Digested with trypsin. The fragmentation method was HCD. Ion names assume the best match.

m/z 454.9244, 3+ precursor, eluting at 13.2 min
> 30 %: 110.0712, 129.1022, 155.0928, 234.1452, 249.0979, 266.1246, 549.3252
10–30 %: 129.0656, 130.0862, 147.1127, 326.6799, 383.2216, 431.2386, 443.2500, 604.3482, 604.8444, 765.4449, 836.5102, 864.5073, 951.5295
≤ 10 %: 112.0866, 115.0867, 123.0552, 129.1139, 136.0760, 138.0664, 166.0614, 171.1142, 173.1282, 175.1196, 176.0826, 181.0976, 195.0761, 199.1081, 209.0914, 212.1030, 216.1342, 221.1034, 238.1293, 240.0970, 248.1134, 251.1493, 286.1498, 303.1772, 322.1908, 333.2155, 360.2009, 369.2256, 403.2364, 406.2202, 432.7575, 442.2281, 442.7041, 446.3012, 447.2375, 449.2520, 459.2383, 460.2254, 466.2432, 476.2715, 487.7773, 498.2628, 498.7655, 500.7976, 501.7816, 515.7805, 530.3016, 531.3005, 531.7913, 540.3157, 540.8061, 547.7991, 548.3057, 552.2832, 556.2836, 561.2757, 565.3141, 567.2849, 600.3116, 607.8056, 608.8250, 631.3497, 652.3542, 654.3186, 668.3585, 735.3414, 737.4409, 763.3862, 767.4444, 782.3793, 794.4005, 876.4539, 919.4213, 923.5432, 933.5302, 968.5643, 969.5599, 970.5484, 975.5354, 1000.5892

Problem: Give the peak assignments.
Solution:
- 147.1127: y1
- 234.1452: y2
- 333.2155: y3
- 446.3012: y4
- 1000.5892: y10
- 500.7976: y10²⁺
- 549.3252: y11²⁺
- 266.1246: b2
- 459.2383: b9²⁺
- 515.7805: b10²⁺
- 565.3141: b11²⁺
- 608.8250: b12²⁺
- 129.1022: y1-H2O
- 130.0862: y1-NH3
- 216.1342: y2-H2O
- 540.3157: y11-H2O²⁺
- 540.8061: y11-NH3²⁺
- 604.3482: y12-H2O²⁺
- 604.8444: y12-NH3²⁺
- 248.1134: b2-H2O
- 249.0979: b2-NH3
- 600.3116: b12-NH3²⁺
- 238.1293: a2
- 449.2520: prec-NH3³⁺
- 212.1030: int. PGG
- 110.0712: imm(H)
- 112.0866: imm(R-NH3)
- 129.1139: imm(R)

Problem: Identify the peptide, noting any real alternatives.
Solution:
  HQPGGGRVQIVSK | 0.99

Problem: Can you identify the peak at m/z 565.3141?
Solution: Peak at m/z 565.3141, assigned b11²⁺: the first 11 residues (HQPGGGRVQIV), charge 2+.

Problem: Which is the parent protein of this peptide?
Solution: Microtubule-associated protein (Map4, E9PZ43, Mus musculus), residues 767 to 779.